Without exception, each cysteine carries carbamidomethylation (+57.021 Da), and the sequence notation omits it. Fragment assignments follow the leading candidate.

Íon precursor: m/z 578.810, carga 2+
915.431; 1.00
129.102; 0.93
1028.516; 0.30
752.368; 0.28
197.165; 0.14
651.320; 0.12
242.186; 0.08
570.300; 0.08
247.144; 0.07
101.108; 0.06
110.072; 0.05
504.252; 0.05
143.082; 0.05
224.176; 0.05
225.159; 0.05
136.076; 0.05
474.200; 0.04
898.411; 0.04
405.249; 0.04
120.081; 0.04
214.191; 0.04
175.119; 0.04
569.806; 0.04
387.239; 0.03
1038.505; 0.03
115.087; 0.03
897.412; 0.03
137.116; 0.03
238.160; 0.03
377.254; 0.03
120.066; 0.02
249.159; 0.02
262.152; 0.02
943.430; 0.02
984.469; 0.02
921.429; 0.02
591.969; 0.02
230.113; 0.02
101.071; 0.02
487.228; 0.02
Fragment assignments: 175.119 = y1; 262.152 = y2; 504.252 = y4; 651.320 = y5; 752.368 = y6; 915.431 = y7; 1028.516 = y8; 242.186 = b2; 405.249 = b3; 487.228 = y4-NH3; 898.411 = y7-NH3; 224.176 = b2-H2O; 225.159 = b2-NH3; 387.239 = b3-H2O; 101.108 = a1; 214.191 = a2; 377.254 = a3; 569.806 = prec-H2O(2+); 570.300 = prec-NH3(2+); 101.071 = immonium Q; 120.081 = immonium F; 136.076 = immonium Y
Interpretation: KIYTFNQSR
Estimated confidence: 0.99
Other contenders: none
Modifications: none | Chemical formula: C52H81N15O15 | Monoisotopic mass: 1155.6037 Da | Matched intensity: 61% | Source protein: UTP--glucose-1-phosphate uridylyltransferase (UGP2, Q16851) | Species: Homo sapiens | Neutral mass: 1155.605 Da | Order taken from the database: N6-Q7

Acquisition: The analysed material came from Homo sapiens. Sample details: extract: whole proteome; method: triplex SILAC (light/medium/heavy), basic reversed-phase fractionation, Q Exactive; silac mix: light DMSO, medium lenalidomide 1 uM, heavy lenalidomide 10 uM; fraction: 04. Method used for fragmentation: HCD.